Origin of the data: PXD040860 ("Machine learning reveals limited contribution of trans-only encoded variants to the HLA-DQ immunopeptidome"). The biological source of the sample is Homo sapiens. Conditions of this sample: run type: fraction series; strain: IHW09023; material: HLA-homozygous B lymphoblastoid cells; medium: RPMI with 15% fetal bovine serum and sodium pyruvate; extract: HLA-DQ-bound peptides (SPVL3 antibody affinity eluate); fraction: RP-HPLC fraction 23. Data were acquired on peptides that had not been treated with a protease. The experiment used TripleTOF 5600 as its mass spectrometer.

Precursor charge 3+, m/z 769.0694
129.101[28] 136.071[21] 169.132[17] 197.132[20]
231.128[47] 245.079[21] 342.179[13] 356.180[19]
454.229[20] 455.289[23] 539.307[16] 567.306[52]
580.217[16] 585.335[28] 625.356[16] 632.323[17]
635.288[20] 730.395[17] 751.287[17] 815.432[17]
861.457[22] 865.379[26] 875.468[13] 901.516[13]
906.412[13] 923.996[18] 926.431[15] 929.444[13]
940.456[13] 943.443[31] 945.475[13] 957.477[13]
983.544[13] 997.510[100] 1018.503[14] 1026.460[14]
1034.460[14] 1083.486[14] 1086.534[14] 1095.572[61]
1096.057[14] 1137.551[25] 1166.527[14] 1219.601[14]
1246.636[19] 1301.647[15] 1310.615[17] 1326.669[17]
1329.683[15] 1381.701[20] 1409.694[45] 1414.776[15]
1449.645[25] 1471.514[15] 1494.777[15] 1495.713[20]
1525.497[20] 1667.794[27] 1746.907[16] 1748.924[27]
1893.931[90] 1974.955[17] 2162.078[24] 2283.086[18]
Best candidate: EDVKIYLDENYERINVPVP
Conf.: 0.90
Elemental formula: C104H161N25O34
Theoretical neutral mass: 2304.1638 Da
Precursor mass error: +9.8 ppm
Protein: Integral membrane protein 2C (ITM2C, Q9NQX7)
Residues: 116-134
Protein's organism: Homo sapiens
Precursor neutral mass: 2304.186 Da
Order taken from the database: E1-D2, V3-I5, Y6-L7, E9-N10, Y11-R13, I14-V16, P17-V18
Fragment assignments: 1329.683 y11, 245.079 b2, 585.335 b5, 861.457 b7, 1219.601 b10, 1667.794 b13, 997.510 b16 2+, 1095.572 b18 2+, 197.132 y2-H2O, 454.229 b4-H2O, 567.306 b5-H2O, 730.395 b6-H2O, 1086.534 b18-H2O 2+, 1096.057 b18 2+ 13C